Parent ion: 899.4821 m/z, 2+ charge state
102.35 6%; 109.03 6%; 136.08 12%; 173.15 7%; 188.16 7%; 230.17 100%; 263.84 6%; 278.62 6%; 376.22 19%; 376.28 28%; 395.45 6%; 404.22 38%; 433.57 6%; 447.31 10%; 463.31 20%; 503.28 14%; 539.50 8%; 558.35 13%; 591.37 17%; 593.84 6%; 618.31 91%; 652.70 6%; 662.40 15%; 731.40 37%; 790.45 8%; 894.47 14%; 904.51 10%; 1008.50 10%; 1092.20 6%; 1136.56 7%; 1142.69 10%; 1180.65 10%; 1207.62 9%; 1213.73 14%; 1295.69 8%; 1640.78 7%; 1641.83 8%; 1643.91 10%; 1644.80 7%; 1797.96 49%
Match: [TMT6plex]-C[Propionamide]VDLYNQAQSK[TMT6plex] [high, 99%]
Mods: a TMT 6/10/11-plex tag on the N-terminus, propionamide on C1 and a TMT 6/10/11-plex tag on K11 | Formula: C72[13C]8H130N18[15N]2O24S | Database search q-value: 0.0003 | Taxon: Mus musculus | Residues whose order the peaks leave open: none
Peak identities:
mz,ion
136.08,imm(Y)
230.17,whole tag
376.22,a1+
376.28,y1+
404.22,b1+
463.31,y2+
503.28,b2+
591.37,y3+
618.31,b3+
662.40,y4+
731.40,b4+
790.45,y5+
894.47,b5+
904.51,y6+
1008.50,b6+
1136.56,b7+
1180.65,y8+
1207.62,b8+
1295.69,y9+
1797.96,precursor+

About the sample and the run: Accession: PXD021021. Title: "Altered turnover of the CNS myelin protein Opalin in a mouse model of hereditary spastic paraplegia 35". The sample originates from Mus musculus. The study asks how loss of fatty acid 2-hydroxylase (FA2H), the cause of spastic paraplegia 35, changes the protein make-up of central nervous system myelin. Brain myelin from wild-type and FA2H knockout mice aged 6, 13 and 17 months was compared by TMT-labelled quantitative proteomics. Sample conditions: material: brain myelin; mixed conditions: wild type and FA2H knockout at 6, 13 and 17 months. Digestion of the proteins employed trypsin. MS/MS acquired on LTQ Orbitrap Velos. Charge deconvolution was applied to those fragments whose charge was readable.